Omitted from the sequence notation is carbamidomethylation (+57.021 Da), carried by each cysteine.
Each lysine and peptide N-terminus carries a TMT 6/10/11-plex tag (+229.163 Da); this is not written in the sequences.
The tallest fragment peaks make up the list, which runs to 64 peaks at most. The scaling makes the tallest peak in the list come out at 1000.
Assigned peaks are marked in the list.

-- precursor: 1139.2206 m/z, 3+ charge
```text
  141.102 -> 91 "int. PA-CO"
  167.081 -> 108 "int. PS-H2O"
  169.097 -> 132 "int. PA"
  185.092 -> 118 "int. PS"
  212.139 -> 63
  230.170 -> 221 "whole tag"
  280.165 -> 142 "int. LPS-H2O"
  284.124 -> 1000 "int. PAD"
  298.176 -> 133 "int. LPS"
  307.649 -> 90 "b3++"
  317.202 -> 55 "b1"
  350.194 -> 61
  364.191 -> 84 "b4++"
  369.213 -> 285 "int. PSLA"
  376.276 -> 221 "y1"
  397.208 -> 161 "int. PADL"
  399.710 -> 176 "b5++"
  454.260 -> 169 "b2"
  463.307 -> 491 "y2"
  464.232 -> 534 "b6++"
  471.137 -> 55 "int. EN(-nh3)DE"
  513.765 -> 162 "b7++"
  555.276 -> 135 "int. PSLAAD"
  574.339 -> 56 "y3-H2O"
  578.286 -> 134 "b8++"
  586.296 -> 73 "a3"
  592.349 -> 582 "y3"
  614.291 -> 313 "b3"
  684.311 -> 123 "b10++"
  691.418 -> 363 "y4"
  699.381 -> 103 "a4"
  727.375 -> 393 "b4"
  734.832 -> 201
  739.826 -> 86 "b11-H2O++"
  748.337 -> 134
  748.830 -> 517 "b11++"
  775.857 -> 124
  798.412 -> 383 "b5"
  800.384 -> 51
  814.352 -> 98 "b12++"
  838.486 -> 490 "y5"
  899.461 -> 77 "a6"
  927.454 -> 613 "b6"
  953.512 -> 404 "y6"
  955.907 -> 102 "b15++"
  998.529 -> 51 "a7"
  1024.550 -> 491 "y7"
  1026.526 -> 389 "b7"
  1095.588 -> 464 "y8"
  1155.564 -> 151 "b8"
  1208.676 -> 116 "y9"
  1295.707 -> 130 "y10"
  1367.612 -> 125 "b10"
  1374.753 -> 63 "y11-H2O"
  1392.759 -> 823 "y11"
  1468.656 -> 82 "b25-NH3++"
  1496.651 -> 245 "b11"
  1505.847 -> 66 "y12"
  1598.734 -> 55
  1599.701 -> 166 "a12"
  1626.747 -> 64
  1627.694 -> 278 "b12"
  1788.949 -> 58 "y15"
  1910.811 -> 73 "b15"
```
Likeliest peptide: SHCIAEVEN(-nh3)DEMPADLPSLAADFVESK 75%

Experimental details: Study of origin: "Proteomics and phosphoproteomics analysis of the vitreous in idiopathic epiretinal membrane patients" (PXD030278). Sample from Homo sapiens. Experimental condition: material: vitreous humor. The proteins underwent trypsin digestion. Data were collected with HCD fragmentation on Orbitrap Exploris 480.